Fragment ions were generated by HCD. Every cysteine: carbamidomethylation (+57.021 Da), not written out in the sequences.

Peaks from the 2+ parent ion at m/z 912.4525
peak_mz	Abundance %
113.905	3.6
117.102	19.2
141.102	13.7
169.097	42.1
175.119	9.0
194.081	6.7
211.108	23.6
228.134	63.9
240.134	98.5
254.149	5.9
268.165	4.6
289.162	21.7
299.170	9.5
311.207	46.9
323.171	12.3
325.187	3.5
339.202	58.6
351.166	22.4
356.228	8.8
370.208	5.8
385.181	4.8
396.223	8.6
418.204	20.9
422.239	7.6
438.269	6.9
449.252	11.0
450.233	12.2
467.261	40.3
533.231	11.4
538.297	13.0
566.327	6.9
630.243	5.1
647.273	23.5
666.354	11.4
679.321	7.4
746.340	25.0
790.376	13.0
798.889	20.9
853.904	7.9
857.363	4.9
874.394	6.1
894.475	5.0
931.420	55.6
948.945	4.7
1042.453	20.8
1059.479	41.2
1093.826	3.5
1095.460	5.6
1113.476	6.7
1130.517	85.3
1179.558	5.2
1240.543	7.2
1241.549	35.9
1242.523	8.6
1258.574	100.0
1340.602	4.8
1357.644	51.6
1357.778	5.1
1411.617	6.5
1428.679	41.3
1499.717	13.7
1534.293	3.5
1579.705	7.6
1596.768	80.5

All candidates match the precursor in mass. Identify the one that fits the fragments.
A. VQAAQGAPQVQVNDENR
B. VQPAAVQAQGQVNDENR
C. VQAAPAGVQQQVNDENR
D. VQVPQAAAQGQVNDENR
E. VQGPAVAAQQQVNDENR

VQPAAVQAQGQVNDENR, choice B. Matches (b and y ions) = 12 for A, 22 for B, 17 for C, 13 for D and 11 for E.

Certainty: 0.99
Interpreted peaks: 175.12 [y1]; 289.16 [y2]; 418.20 [y3]; 533.23 [y4]; 647.27 [y5]; 746.34 [y6]; 874.39 [y7]; 931.42 [y8]; 1059.48 [y9]; 1130.52 [y10]; 1258.57 [y11]; 1357.64 [y12]; 679.32 [y12++]; 1428.68 [y13]; 1499.72 [y14]; 1596.77 [y15]; 798.89 [y15++]; 228.13 [b2]; 325.19 [b3]; 396.22 [b4]; 467.26 [b5]; 566.33 [b6]; 630.24 [y5-NH3]; 1042.45 [y9-NH3]; 1241.55 [y11-NH3]; 790.38 [y15-NH3++]; 853.90 [y16-H2O++]; 211.11 [b2-NH3]; 449.25 [b5-H2O]; 450.23 [b5-NH3]; 141.10 [int(PA-CO)]; 169.10 [int(PA)]; 240.13 [int(PAA)]; 299.17 [int(AVQ)]; 339.20 [int(PAAV)]; 370.21 [int(AAVQ)]; 385.18 [int(QAQG)]; 538.30 [int(PAAVQA)]